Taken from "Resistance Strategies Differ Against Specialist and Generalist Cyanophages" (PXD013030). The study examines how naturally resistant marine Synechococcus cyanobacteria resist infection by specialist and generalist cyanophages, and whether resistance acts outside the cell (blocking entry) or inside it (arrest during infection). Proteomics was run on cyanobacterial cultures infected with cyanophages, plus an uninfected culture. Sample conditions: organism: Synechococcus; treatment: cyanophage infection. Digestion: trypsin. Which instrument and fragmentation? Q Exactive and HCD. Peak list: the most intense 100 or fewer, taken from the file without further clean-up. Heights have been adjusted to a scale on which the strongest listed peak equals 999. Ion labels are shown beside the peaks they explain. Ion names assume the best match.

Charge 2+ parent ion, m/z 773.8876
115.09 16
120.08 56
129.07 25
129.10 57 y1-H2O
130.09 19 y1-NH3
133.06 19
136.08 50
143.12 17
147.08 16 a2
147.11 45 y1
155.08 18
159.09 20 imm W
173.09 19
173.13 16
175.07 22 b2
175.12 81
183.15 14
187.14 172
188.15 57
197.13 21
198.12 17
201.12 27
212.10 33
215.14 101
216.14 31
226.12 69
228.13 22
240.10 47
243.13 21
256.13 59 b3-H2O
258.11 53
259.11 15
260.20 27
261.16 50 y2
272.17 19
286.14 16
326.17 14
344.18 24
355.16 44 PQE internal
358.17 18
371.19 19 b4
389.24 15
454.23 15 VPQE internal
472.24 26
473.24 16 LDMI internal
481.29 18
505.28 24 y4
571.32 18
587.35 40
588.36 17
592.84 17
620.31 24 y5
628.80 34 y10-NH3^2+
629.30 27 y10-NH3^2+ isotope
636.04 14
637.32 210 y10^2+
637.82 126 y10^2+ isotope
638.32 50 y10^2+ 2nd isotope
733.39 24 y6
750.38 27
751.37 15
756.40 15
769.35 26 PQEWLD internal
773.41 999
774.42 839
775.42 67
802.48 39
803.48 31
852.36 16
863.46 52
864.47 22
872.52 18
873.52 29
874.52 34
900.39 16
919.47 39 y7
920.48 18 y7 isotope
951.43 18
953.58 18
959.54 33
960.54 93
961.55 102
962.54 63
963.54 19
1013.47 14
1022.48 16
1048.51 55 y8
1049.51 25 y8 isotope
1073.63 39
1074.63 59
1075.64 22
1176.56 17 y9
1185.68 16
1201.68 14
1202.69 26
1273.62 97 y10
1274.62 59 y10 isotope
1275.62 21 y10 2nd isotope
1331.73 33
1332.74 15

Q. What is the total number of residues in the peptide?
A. Residue count: 13.

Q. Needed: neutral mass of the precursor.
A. Using (m/z − 1.00728) × 2, the mass is 1545.761 Da.

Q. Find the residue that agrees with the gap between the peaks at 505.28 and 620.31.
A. The gap comes to 115.03. The residue that fits is aspartate (D), residue mass 115.03.

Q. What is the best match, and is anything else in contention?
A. SSVPQEWLDMINK
Estimated confidence: 0.99

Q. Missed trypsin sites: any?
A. The peptide contains none.

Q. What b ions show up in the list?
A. b2 and b4.

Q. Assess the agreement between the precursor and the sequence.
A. Compared with the calculated m/z (773.8821), the error amounts to +7.1 ppm.